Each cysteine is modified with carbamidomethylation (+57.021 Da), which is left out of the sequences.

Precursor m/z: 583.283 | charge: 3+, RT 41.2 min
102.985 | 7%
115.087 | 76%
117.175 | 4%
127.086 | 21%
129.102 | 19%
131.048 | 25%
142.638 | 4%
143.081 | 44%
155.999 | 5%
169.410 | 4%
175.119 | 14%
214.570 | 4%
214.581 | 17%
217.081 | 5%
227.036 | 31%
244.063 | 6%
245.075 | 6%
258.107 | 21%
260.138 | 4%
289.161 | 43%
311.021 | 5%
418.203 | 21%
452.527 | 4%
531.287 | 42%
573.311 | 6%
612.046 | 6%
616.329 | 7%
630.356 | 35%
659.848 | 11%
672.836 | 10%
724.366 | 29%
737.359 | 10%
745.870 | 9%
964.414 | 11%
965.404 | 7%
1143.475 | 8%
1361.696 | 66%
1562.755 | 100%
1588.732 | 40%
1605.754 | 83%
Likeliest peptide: AADESERGMK[+43.0058]VIENR
Est. probability: 0.80
Other possibilities: other (prob. 0.20)
Neutral mass: 1746.827 Da
Explained peaks: 115.09: a(2); 143.08: b(2); 175.12: y(1); 217.08: internal ES; 245.08: internal DE; 258.11: b(3); 289.16: y(2); 418.20: y(3); 531.29: y(4); 573.31: y(9)^2; 630.36: y(5); 672.84: y(11)-17^2; 737.36: y(12)-17^2; 745.87: y(12)^2; 1361.70: y(11); 1588.73: y(13)-17; 1605.75: y(13)

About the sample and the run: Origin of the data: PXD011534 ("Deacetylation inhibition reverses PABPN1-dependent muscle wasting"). The biological material was derived from Mus musculus. Conditions of this sample: genotype: PABPN1 knockdown (shRNA); extract: acetyl-lysine peptide enrichment. The digesting enzyme was trypsin. Source instrument: Q Exactive.